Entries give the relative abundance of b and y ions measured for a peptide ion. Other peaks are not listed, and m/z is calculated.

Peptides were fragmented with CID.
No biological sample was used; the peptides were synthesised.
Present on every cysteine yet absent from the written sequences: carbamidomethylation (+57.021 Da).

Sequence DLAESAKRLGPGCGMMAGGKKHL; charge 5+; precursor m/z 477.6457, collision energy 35
135.0840 , 1 [y_2²⁺]
199.1315 , 26 [y_3²⁺]
229.1183 , 1000 [b_2]
237.4818 , 12 [y_7³⁺]
263.1790 , 20 [y_4²⁺]
269.1608 , 150 [y_2]
281.1619 , 18 [y_8³⁺]
291.6897 , 20 [y_5²⁺]
300.1554 , 70 [b_3]
320.2005 , 35 [y_6²⁺]
328.8539 , 26 [b_9³⁺]
343.8492 , 158 [y_10³⁺]
347.8611 , 40 [b_10³⁺]
355.7190 , 87 [y_7²⁺]
358.1847 , 50 [b_7²⁺]
380.2120 , 34 [b_11³⁺]
397.1928 , 169 [y_11³⁺]
397.2558 , 169 [y_3]
399.2192 , 137 [b_12³⁺]
421.2393 , 639 [y_8²⁺]
429.1980 , 125 [b_4]
448.5509 , 277 [y_13³⁺]
452.5627 , 226 [b_13³⁺]
467.5580 , 275 [y_14³⁺]
471.5699 , 9 [b_14³⁺]
486.7595 , 130 [y_9²⁺]
492.7773 , 57 [b_9²⁺]
505.2527 , 25 [y_15³⁺]
525.3508 , 65 [y_4]
558.9302 , 124 [b_16³⁺]
569.8144 , 92 [b_11²⁺]
582.3722 , 89 [y_5]
582.6093 , 89 [b_17³⁺]
587.2672 , 564 [b_6]
595.2856 , 317 [y_11²⁺]
598.3251 , 656 [b_12²⁺]
599.9847 , 253 [y_17³⁺]
620.6235 , 72 [b_19³⁺]
623.6638 , 138 [y_18³⁺]
623.7963 , 138 [y_12²⁺]
639.3937 , 101 [y_6]
663.3218 , 36 [b_20³⁺]
672.3227 , 67 [y_13²⁺]
678.3405 , 63 [b_13²⁺]
695.6887 , 28 [y_20³⁺]
706.0202 , 33 [b_21³⁺]
706.8512 , 147 [b_14²⁺]
710.4308 , 78 [y_7]
715.3621 , 23 [b_7]
719.3677 , 16 [y_21³⁺]
751.7065 , 19 [b_22³⁺]
757.0624 , 20 [y_22³⁺]
757.3754 , 20 [y_15²⁺]
772.3714 , 43 [b_15²⁺]
835.4260 , 3 [y_16²⁺]
841.4713 , 29 [y_8]
871.4632 , 1 [b_8]
873.4102 , 2 [b_17²⁺]
899.4735 , 3 [y_17²⁺]
930.4317 , 4 [b_19²⁺]
972.5118 , 1 [y_9]
978.5081 , 1 [y_19²⁺]
984.5472 , 5 [b_9]
994.4792 , 1 [b_20²⁺]
1029.5332 , 1 [y_10]
1043.0293 , 2 [y_20²⁺]
1058.5266 , 3 [b_21²⁺]
1078.5479 , 2 [y_21²⁺]
1138.6215 , 1 [b_11]
1189.5638 , 1 [y_11]

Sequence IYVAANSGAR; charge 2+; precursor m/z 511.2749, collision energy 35
175.1190 , 9 [y_1]
246.1561 , 9 [y_2]
277.1547 , 489 [b_2]
288.1484 , 1 [y_6²⁺]
303.1775 , 40 [y_3]
323.6670 , 1 [y_7²⁺]
373.2012 , 92 [y_8²⁺]
376.2231 , 227 [b_3]
390.2096 , 48 [y_4]
447.2602 , 135 [b_4]
454.7329 , 26 [y_9²⁺]
504.2525 , 152 [y_5]
518.2973 , 18 [b_5]
575.2896 , 257 [y_6]
632.3402 , 29 [b_6]
646.3267 , 584 [y_7]
719.3723 , 23 [b_7]
745.3951 , 1000 [y_8]
776.3937 , 8 [b_8]
847.4308 , 9 [b_9]
908.4584 , 31 [y_9]

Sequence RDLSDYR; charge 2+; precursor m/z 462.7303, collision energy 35
175.1190 , 7 [y_1]
272.1353 , 6 [b_2]
294.1428 , 1 [b_5²⁺]
327.1663 , 1 [y_5²⁺]
338.1823 , 922 [y_2]
385.2194 , 2 [b_3]
472.2514 , 2 [b_4]
540.2413 , 1 [y_4]
587.2784 , 1000 [b_5]
653.3253 , 9 [y_5]
750.3417 , 11 [b_6]
768.3522 , 6 [y_6]

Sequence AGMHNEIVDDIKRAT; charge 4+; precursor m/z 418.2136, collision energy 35
120.0655 , 1 [y_1]
129.0659 , 12 [b_2]
159.1044 , 1 [y_4³⁺]
174.1055 , 1 [y_3²⁺]
191.1026 , 1 [y_2]
199.0863 , 2 [b_4²⁺]
235.1414 , 2 [y_6³⁺]
238.1530 , 5 [y_4²⁺]
256.1077 , 4 [b_5²⁺]
260.1064 , 1 [b_3]
273.4837 , 1 [y_7³⁺]
294.6950 , 413 [y_5²⁺]
306.5065 , 28 [y_8³⁺]
320.6290 , 26 [b_6²⁺]
344.2012 , 14 [y_9³⁺]
347.2037 , 10 [y_3]
352.2085 , 38 [y_6²⁺]
377.1711 , 25 [b_7²⁺]
387.2154 , 2 [y_10³⁺]
397.1653 , 9 [b_4]
409.7220 , 26 [y_7²⁺]
425.2297 , 12 [y_11³⁺]
426.7053 , 24 [b_8²⁺]
441.8836 , 1 [b_12³⁺]
459.2562 , 423 [y_8²⁺]
470.9160 , 80 [y_12³⁺]
475.2987 , 23 [y_4]
484.2187 , 13 [b_9²⁺]
493.9173 , 8 [b_13³⁺]
511.2082 , 4 [b_5]
514.5962 , 616 [y_13³⁺]
515.7982 , 146 [y_9²⁺]
533.6033 , 1000 [y_14³⁺]
541.7322 , 66 [b_10²⁺]
580.3195 , 18 [y_10²⁺]
588.3828 , 3 [y_5]
598.2742 , 1 [b_11²⁺]
637.3409 , 28 [y_11²⁺]
640.2508 , 26 [b_6]
662.3217 , 1 [b_12²⁺]
703.4097 , 2 [y_6]
705.8704 , 14 [y_12²⁺]
740.3723 , 1 [b_13²⁺]
753.3348 , 34 [b_7]
771.3907 , 1 [y_13²⁺]
775.8908 , 1 [b_14²⁺]
818.4366 , 2 [y_7]
852.4033 , 5 [b_8]
917.5051 , 1 [y_8]
967.4302 , 1 [b_9]
1030.5891 , 1 [y_9]
1082.4572 , 1 [b_10]

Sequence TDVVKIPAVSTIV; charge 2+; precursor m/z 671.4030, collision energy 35
217.0819 , 15 [b_2]
231.1703 , 151 [y_2]
316.1503 , 57 [b_3]
332.2180 , 28 [y_3]
377.2289 , 6 [b_7²⁺]
415.2187 , 70 [b_4]
419.2500 , 401 [y_4]
462.2816 , 49 [b_9²⁺]
464.2973 , 11 [y_9²⁺]
505.7977 , 15 [b_10²⁺]
513.8315 , 61 [y_10²⁺]
518.3184 , 35 [y_5]
543.3137 , 100 [b_5]
556.3215 , 377 [b_11²⁺]
563.3657 , 135 [y_11²⁺]
589.3555 , 24 [y_6]
612.8635 , 938 [b_12²⁺]
656.3978 , 506 [b_6]
686.4083 , 409 [y_7]
753.4505 , 13 [b_7]
799.4924 , 92 [y_8]
824.4876 , 38 [b_8]
923.5560 , 1000 [b_9]
927.5873 , 139 [y_9]
1010.5881 , 109 [b_10]
1026.6558 , 52 [y_10]
1111.6357 , 245 [b_11]
1125.7241 , 22 [y_11]
1224.7198 , 24 [b_12]
1240.7511 , 1 [y_12]

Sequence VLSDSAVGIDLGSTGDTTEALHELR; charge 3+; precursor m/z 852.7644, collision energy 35
288.2030 , 10 [y_2]
300.1918 , 7 [b_3]
334.1979 , 3 [y_5²⁺]
369.7165 , 8 [y_6²⁺]
415.2187 , 18 [b_4]
417.2456 , 15 [y_3]
434.2378 , 2 [y_7²⁺]
502.2508 , 21 [b_5]
535.2855 , 9 [y_9²⁺]
554.3045 , 27 [y_4]
573.2878 , 64 [b_6]
621.3097 , 16 [y_11²⁺]
667.3886 , 17 [y_5]
672.3563 , 126 [b_7]
715.3495 , 51 [y_13²⁺]
729.3777 , 38 [b_8]
738.4257 , 34 [y_6]
743.8602 , 141 [y_14²⁺]
800.4023 , 90 [y_15²⁺]
842.4618 , 37 [b_9]
857.9158 , 21 [y_16²⁺]
867.4683 , 16 [y_7]
914.4578 , 149 [y_17²⁺]
942.9685 , 1000 [y_18²⁺]
957.4888 , 21 [b_10]
968.5160 , 12 [y_8]
992.5027 , 438 [y_19²⁺]
1028.0212 , 154 [y_20²⁺]
1069.5636 , 23 [y_9]
1070.5238 , 34 [b_22²⁺]
1070.5729 , 34 [b_11]
1071.5374 , 123 [y_21²⁺]
1127.5942 , 18 [b_12]
1129.0508 , 56 [y_22²⁺]
1135.0452 , 8 [b_23²⁺]
1172.5668 , 580 [y_23²⁺]
1184.5906 , 10 [y_10]
1191.5872 , 10 [b_24²⁺]
1214.6263 , 18 [b_13]
1241.6121 , 11 [y_11]
1315.6740 , 5 [b_14]
1342.6598 , 4 [y_12]
1372.6954 , 1 [b_15]
1486.7133 , 4 [y_14]
1487.7224 , 5 [b_16]
1588.7700 , 2 [b_17]
1599.7972 , 1 [y_15]
1689.8177 , 1 [b_18]
1714.8242 , 3 [y_16]
1889.8975 , 1 [b_20]

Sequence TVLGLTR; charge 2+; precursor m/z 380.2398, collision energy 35
175.1190 , 16 [y_1]
201.1234 , 1000 [b_2]
276.1666 , 67 [y_2]
280.1818 , 166 [y_5²⁺]
314.2074 , 250 [b_3]
371.2289 , 28 [b_4]
389.2507 , 82 [y_3]
446.2722 , 731 [y_4]
484.3130 , 29 [b_5]
559.3562 , 823 [y_5]
585.3607 , 10 [b_6]
658.4246 , 12 [y_6]

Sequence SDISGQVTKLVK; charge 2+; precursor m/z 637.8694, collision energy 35
203.0663 , 16 [b_2]
246.1812 , 83 [y_2]
316.1503 , 53 [b_3]
344.2418 , 25 [y_6²⁺]
359.2653 , 97 [y_3]
403.1823 , 45 [b_4]
408.2711 , 16 [y_7²⁺]
436.7818 , 43 [y_8²⁺]
460.2038 , 17 [b_5]
480.2979 , 301 [y_9²⁺]
487.3603 , 70 [y_4]
515.2824 , 67 [b_10²⁺]
536.8398 , 1000 [y_10²⁺]
564.8166 , 51 [b_11²⁺]
588.2624 , 240 [b_6]
588.4079 , 240 [y_5]
594.3533 , 72 [y_11²⁺]
687.3308 , 218 [b_7]
687.4763 , 218 [y_6]
788.3785 , 53 [b_8]
815.5349 , 64 [y_7]
872.5564 , 219 [y_8]
916.4734 , 85 [b_9]
959.5884 , 365 [y_9]
1029.5575 , 258 [b_10]
1072.6725 , 21 [y_10]
1128.6259 , 358 [b_11]

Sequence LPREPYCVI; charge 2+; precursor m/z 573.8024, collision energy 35
211.1441 , 3 [b_2]
231.1703 , 68 [y_2]
297.1739 , 1 [b_5²⁺]
367.2452 , 32 [b_3]
378.7056 , 9 [b_6²⁺]
391.2010 , 39 [y_3]
458.7209 , 249 [b_7²⁺]
496.2878 , 51 [b_4]
508.2551 , 1000 [b_8²⁺]
517.2604 , 127 [y_8²⁺]
554.2643 , 16 [y_4]
593.3406 , 13 [b_5]
651.3171 , 35 [y_5]
756.4039 , 96 [b_6]
780.3597 , 21 [y_6]
916.4346 , 160 [b_7]
936.4608 , 16 [y_7]
1015.5030 , 62 [b_8]
1033.5135 , 17 [y_8]

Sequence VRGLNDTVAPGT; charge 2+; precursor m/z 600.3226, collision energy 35
177.0870 , 2 [y_2]
256.1768 , 120 [b_2]
274.1397 , 376 [y_3]
313.1983 , 1 [b_3]
328.1797 , 2 [b_6²⁺]
345.1768 , 120 [y_4]
426.2823 , 11 [b_4]
428.2378 , 2 [b_8²⁺]
444.2453 , 4 [y_5]
463.7563 , 11 [b_9²⁺]
512.2827 , 26 [b_10²⁺]
540.3253 , 75 [b_5]
540.7935 , 75 [b_11²⁺]
545.2930 , 12 [y_6]
550.7884 , 8 [y_11²⁺]
655.3522 , 22 [b_6]
660.3199 , 3 [y_7]
756.3999 , 18 [b_7]
774.3629 , 9 [y_8]
855.4683 , 221 [b_8]
887.4469 , 1 [y_9]
926.5054 , 1000 [b_9]
944.4683 , 11 [y_10]
1023.5582 , 1 [b_10]
1080.5796 , 2 [b_11]
1100.5695 , 1 [y_11]

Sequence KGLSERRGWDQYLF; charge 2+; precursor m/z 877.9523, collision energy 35
279.1703 , 3 [y_2]
299.2078 , 2 [b_3]
386.2398 , 3 [b_4]
414.2459 , 11 [b_7²⁺]
442.2336 , 6 [y_3]
442.7567 , 6 [b_8²⁺]
515.2824 , 55 [b_5]
535.7963 , 39 [b_9²⁺]
570.2922 , 40 [y_4]
593.3098 , 1000 [b_10²⁺]
620.8147 , 56 [y_9²⁺]
657.3391 , 23 [b_11²⁺]
671.3835 , 30 [b_6]
685.3192 , 16 [y_5]
685.3360 , 16 [y_10²⁺]
728.8521 , 7 [y_11²⁺]
738.8707 , 40 [b_12²⁺]
785.3940 , 42 [y_12²⁺]
795.4128 , 141 [b_13²⁺]
813.9048 , 57 [y_13²⁺]
827.4846 , 22 [b_7]
871.3985 , 3 [y_6]
884.5061 , 5 [b_8]
928.4199 , 3 [y_7]
1070.5853 , 9 [b_9]
1084.5210 , 25 [y_8]
1185.6123 , 105 [b_10]
1240.6222 , 90 [y_9]
1313.6709 , 1 [b_11]
1369.6648 , 1 [y_10]
1456.6968 , 1 [y_11]
1569.7809 , 1 [y_12]

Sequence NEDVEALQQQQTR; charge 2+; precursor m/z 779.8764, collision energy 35
244.0928 , 74 [b_2]
276.1666 , 125 [y_2]
359.1198 , 215 [b_3]
394.7041 , 5 [y_6²⁺]
404.2252 , 282 [y_3]
451.2462 , 1 [y_7²⁺]
458.1881 , 205 [b_4]
486.7647 , 4 [y_8²⁺]
532.2838 , 512 [y_4]
551.2860 , 18 [y_9²⁺]
587.2308 , 274 [b_5]
600.8202 , 22 [y_10²⁺]
658.2679 , 330 [b_6]
658.3337 , 330 [y_11²⁺]
660.3423 , 795 [y_5]
722.8550 , 32 [y_12²⁺]
771.3519 , 1000 [b_7]
788.4009 , 968 [y_6]
899.4105 , 333 [b_8]
901.4850 , 539 [y_7]
972.5221 , 685 [y_8]
1027.4691 , 274 [b_9]
1101.5647 , 572 [y_9]
1155.5277 , 240 [b_10]
1200.6332 , 92 [y_10]
1283.5862 , 184 [b_11]
1315.6600 , 101 [y_11]
1384.6339 , 118 [b_12]
1444.7026 , 1 [y_12]